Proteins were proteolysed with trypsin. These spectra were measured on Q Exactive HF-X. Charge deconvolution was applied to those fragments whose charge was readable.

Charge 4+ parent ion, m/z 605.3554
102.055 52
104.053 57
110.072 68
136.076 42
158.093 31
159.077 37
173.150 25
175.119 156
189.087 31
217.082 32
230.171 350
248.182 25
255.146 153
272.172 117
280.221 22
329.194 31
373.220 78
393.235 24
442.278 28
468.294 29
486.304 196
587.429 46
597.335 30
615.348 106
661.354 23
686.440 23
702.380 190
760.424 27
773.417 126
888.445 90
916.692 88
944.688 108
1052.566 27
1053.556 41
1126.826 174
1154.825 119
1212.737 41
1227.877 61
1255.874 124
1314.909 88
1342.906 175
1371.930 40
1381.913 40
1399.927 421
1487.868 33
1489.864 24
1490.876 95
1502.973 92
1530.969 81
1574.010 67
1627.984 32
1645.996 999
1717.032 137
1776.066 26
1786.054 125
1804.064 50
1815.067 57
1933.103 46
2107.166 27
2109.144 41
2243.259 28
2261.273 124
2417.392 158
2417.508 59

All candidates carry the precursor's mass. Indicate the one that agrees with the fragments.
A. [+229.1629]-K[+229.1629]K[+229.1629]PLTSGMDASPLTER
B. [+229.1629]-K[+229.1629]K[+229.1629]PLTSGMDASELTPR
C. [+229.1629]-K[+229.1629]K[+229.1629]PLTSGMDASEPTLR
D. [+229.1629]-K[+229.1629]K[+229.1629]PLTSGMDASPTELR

The answer is [+229.1629]-K[+229.1629]K[+229.1629]PLTSGMDASELTPR, option B. Matched b and y ion counts: 15 for A, 19 for B, 17 for C and 15 for D.

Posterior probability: 0.99
Assigned peaks: 175.119 (y1), 272.172 (y2), 373.220 (y3), 486.304 (y4), 615.348 (y5), 702.380 (y6), 773.417 (y7), 888.445 (y8), 587.429 (b1), 944.688 (b2), 1154.825 (b4), 1255.874 (b5), 1342.906 (b6), 1399.927 (b7), 1530.969 (b8), 1645.996 (b9), 1717.032 (b10), 1804.064 (b11), 1933.103 (b12), 158.093 (y1-NH3), 255.146 (y2-NH3), 468.294 (y4-H2O), 597.335 (y5-H2O), 1381.913 (b7-H2O), 1627.984 (b9-H2O), 1786.054 (b11-H2O), 916.692 (a2), 1126.826 (a4), 1227.877 (a5), 1314.909 (a6), 1371.930 (a7), 1502.973 (a8), 1776.066 (a11), 159.077 (int AS), 189.087 (int TS), 217.082 (int SE), 102.055 (Imm-E), 104.053 (Imm-M), 230.171 (whole tag)